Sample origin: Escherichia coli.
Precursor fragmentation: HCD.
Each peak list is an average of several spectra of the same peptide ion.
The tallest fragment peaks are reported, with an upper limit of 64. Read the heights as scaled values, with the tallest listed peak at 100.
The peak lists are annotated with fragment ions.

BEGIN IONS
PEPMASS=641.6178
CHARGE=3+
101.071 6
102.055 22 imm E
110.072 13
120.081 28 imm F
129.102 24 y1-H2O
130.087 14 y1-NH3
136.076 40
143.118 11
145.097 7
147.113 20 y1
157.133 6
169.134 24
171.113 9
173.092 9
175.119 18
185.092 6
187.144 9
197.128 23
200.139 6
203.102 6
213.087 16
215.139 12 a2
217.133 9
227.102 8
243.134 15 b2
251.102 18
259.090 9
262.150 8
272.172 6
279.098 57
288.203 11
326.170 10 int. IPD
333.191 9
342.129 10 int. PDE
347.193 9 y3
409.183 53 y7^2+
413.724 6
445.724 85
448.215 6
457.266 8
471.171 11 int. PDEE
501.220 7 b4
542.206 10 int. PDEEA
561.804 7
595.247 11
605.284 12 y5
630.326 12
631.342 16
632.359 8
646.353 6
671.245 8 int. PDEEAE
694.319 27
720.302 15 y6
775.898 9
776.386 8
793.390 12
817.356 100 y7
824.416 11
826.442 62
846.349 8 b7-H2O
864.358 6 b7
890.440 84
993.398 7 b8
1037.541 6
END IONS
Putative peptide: LEEEFDTEIPDEEAEK, 99%
Molecular formula: C82H123N17O36; Calculated mass: 1921.8317 Da; Bond coverage: 9 of 15; Stretches of unproven order: L1-E2, F5-T7, A14-E15